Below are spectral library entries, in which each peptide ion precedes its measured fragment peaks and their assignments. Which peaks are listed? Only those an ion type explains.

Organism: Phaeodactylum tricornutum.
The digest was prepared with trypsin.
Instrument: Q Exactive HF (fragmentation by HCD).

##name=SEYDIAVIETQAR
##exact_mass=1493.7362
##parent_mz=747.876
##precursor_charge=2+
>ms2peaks
136.076 100 <imm Y>
887.495 81 <y8>
217.082 63 <b2>
816.459 50 <y7>
717.389 50 <y6>
189.087 43 <a2>
175.119 39 <y1>
475.263 27 <y4>
604.307 26 <y5>
495.173 24 <b4>
1000.569 20 <y9>
1116.603 15 <y10 isotope>
101.071 15 <imm Q>
1115.597 14 <y10>
102.055 13 <imm E>
Probability correct: 99%

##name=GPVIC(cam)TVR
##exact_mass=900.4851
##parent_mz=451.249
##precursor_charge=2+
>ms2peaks
155.081 100 <b2>
648.349 94 <y5>
175.119 85 <y1>
127.087 83 <a2>
535.268 49 <y4>
747.413 41 <y6>
254.150 27 <b3>
226.154 11 <a3>
158.091 8 <y1-17>
112.087 6 <imm R-17>
Probability correct: 95%

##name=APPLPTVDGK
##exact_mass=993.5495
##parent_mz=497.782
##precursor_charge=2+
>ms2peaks
129.102 100 <y1-18>
141.102 86 <a2>
616.329 76 <y6>
204.134 64 <y2>
147.113 54 <y1>
826.468 45 <y8>
130.086 44 <y1-17>
169.097 44 <b2>
413.205 30 <int(PTVD)>
319.162 16 <y3>
266.149 14 <b3>
187.107 13 <y2-17>
272.125 13 <int(VDG)>
462.264 8 <y9(2+)>
418.229 7 <y4>
598.317 7 <y6-18>
308.196 6 <int(PPL)>
186.123 6 <y2-18>
413.735 5 <y8(2+)>
Probability correct: 99%